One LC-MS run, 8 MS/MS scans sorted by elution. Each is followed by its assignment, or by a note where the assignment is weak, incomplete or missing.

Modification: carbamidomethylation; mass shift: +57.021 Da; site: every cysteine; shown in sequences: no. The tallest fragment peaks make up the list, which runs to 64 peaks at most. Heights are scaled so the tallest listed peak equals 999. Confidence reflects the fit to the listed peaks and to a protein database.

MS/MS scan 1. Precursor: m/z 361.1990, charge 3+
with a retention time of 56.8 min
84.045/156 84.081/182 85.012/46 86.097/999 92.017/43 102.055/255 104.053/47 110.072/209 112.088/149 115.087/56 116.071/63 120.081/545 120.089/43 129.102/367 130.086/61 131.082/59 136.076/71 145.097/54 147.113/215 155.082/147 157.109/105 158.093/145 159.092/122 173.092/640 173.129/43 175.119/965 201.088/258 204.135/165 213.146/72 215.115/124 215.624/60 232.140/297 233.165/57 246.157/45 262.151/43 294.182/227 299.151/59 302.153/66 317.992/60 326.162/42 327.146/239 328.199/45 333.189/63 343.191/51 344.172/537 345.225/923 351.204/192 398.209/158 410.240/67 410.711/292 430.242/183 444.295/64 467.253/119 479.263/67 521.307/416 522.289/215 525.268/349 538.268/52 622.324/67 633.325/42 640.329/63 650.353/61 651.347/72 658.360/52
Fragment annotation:
175.119: y1
333.189: y3
430.242: y4
215.624: y4²⁺
658.360: y6
398.209: y7²⁺
173.092: b2
538.268: b5
651.347: b6
157.109: y1-H2O
158.093: y1-NH3
155.082: b2-H2O
145.097: a2
479.263: LHDL internal
86.097: imm(L/I)
110.072: imm(H)
112.088: imm(R-NH3)
Rank 1: TALHDLPGTR isolated at M+1 0.99
Modifications: none | Calculated mass: 1079.5724 Da | Source protein: Probable amidase (PA0704, Q9I5M2)

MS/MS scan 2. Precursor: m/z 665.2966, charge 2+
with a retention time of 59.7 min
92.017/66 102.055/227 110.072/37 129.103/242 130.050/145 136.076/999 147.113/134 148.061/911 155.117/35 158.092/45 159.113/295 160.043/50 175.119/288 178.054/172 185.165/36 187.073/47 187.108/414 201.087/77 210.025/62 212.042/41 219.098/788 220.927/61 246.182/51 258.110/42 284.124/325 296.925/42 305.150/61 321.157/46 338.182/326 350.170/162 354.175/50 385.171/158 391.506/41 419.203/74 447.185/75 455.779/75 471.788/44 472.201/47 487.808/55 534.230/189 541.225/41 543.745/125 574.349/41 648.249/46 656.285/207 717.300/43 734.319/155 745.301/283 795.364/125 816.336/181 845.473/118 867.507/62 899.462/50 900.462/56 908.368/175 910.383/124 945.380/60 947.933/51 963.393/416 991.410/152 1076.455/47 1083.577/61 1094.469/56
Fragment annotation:
175.119: y1
338.182: y2
795.364: y6
910.383: y7
419.203: b3
534.230: b4
991.410: b8
158.092: y1-NH3
321.157: y2-NH3
447.185: y7-NH3²⁺
656.285: prec-NH3²⁺
102.055: imm(E)
136.076: imm(Y)
Rank 1: RFDDAEQEYR isolated at M+1 0.99
Modifications: none | Calculated mass: 1327.5793 Da | Source protein: Sodium/proline symporter (putP, Q9I5F5)

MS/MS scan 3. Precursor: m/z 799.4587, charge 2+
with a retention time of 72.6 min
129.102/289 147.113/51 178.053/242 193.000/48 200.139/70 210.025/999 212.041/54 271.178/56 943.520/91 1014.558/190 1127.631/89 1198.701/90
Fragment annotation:
147.113: y1
943.520: y10
1014.558: y11
1127.631: y12
1198.701: y13
200.139: b2
271.178: b3
129.102: y1-H2O
Rank 1: AKAQALAADGQVLAAAK isolated at M+1 0.90
Modifications: none | Calculated mass: 1595.8995 Da | Source protein: Penicillin-binding protein activator (PA4423, Q9HVZ2)

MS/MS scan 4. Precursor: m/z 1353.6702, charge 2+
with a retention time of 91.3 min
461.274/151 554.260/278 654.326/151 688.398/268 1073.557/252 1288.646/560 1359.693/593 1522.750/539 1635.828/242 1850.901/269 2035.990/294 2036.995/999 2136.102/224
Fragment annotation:
461.274: y4
688.398: y7
1073.557: y11
1288.646: y13
1359.693: y14
1522.750: y15
1635.828: y16
1850.901: y18
2035.990: y20
554.260: b6-H2O
Rank 1: ATN(deam)GQVVGQSQLYASQANAEAGVQSVK 0.65 or ATNGQVVGQ(deam)SQLYASQANAEAGVQSVK 0.15

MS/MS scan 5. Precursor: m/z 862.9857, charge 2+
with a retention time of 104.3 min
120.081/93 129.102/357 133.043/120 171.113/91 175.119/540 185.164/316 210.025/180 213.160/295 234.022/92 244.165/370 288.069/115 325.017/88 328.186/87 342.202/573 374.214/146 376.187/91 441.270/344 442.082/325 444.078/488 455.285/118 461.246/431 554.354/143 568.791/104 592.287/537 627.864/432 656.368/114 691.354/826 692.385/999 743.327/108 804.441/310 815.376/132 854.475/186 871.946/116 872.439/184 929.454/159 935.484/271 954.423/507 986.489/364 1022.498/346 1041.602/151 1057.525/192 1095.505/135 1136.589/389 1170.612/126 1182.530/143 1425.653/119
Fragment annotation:
244.165: y2
986.489: y10
1057.525: y11
1170.612: y12
213.160: b2
342.202: b3
441.270: b4
554.354: b5
129.102: y1-H2O
804.441: y16-NH3²⁺
185.164: a2
455.285: LEVI internal
Rank 1: VLEVILAGSGAQNLDPK isolated at M+1 0.99
Modifications: none | Calculated mass: 1722.9516 Da | Source protein: Selenide, water dikinase (selD, Q9I383)

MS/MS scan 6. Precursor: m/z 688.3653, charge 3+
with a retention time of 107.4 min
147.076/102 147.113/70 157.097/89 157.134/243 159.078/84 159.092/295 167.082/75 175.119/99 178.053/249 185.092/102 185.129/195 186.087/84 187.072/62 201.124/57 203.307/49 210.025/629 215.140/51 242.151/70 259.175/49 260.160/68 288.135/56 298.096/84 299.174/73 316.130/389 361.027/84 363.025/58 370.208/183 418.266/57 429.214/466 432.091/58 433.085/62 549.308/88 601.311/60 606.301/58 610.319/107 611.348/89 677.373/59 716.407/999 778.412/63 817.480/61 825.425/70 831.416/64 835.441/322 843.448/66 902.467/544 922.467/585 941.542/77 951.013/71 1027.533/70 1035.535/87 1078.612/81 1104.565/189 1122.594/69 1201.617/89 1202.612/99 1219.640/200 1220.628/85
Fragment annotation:
147.113: y1
418.266: y4
549.308: y5
677.373: y6
778.412: y7
835.441: y8
922.467: y9
1035.535: y10
1122.594: y11
1219.640: y12
610.319: y12²⁺
185.129: b2
242.151: b3
370.208: b4
611.348: b6
843.448: b8
1027.533: b10
201.124: y4-NH3²⁺
1104.565: y11-H2O
1201.617: y12-H2O
1202.612: y12-NH3
601.311: y12-H2O²⁺
902.467: y17-NH3²⁺
825.425: b8-H2O
157.134: a2
157.097: PS-CO internal
159.078: GT internal
167.082: PS-H2O internal
185.092: PS internal
186.087: GQ internal
299.174: LGQ internal
Rank 1: ALGQIQMTPSLSGTQMSALK isolated at M+1 0.99
Modifications: none | Calculated mass: 2061.0598 Da | Source protein: Tryptophan 2-monooxygenase (PA0421, Q9I692)

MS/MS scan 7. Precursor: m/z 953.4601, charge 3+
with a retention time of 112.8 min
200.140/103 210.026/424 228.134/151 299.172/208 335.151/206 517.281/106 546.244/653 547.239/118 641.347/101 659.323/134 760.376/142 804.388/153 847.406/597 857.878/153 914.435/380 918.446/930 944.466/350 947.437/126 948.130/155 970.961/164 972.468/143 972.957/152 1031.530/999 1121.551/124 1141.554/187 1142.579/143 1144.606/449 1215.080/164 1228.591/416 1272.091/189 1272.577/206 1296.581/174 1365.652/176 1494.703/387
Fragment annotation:
335.151: y2
546.244: y4
659.323: y5
760.376: y6
847.406: y7
918.446: y8
1031.530: y9
1144.606: y10
641.347: y11²⁺
972.468: y17²⁺
1121.551: y20²⁺
1272.091: y23²⁺
1296.581: b12
857.878: b16²⁺
970.961: b18²⁺
947.437: prec-H2O³⁺
299.172: GLQ internal
Rank 1: TTLN(deam)GEGLQHEDGHSHLLASTIPNCR 0.98
Modifications: deamidation on N4 | Calculated mass: 2857.3413 Da | Mass error: +6.0 ppm | Source protein: Pyruvate dehydrogenase E1 component (aceE, Q59637)

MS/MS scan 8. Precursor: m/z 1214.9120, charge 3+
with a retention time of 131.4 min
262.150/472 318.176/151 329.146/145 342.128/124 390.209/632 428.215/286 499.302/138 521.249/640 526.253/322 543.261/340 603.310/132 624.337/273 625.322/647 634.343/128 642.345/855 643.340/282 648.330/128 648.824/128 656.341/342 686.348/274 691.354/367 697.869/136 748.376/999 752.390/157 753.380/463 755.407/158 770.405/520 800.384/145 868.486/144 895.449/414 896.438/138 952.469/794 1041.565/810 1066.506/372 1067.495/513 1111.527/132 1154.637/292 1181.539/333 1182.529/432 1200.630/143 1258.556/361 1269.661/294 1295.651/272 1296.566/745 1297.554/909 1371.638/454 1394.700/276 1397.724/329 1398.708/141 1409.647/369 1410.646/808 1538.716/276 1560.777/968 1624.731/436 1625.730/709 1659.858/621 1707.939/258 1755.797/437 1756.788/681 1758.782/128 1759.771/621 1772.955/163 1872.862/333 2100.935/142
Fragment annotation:
262.150: y2
390.209: y3
521.249: y4
634.343: y5
691.354: y6
748.376: y7
895.449: y8
952.469: y9
1067.495: y10
1182.529: y11
1297.554: y12
1410.646: y13
1538.716: y14
1625.730: y15
1756.788: y16
2100.935: y20
642.345: b6
770.405: b7
1111.527: b10
1295.651: b12
1394.700: b13
526.253: b5-NH3
624.337: b6-H2O
625.322: b6-NH3
752.390: b7-H2O
753.380: b7-NH3
329.146: VDN internal
342.128: PDE internal
428.215: VDNV internal
Rank 1: TIVDNVQPDEIAVFSGSIMSQLDDN(deam)GFGGLMQSR isolated at M+1 0.50 or TIVDNVQPDEIAVFSGSIMSQLDDNGFGGLMQSR isolated at M+2 0.30 or TIVDNVQPDEIAVFSGSIMSQ(deam)LDDNGFGGLMQSR isolated at M+1 0.10
Deamidation and a 13C precursor both add about 1 Da.
Source protein: Beta-ketoacyl-[acyl-carrier-protein] synthase FabY (fabY, Q9HU15)

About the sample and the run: The sample was prepared from Pseudomonas aeruginosa PAO1. Experimental condition: strain: PAO1; material: cell lysate; medium: iron-starvation medium. Proteolysis: trypsin. What were the spectra measured on? Q Exactive.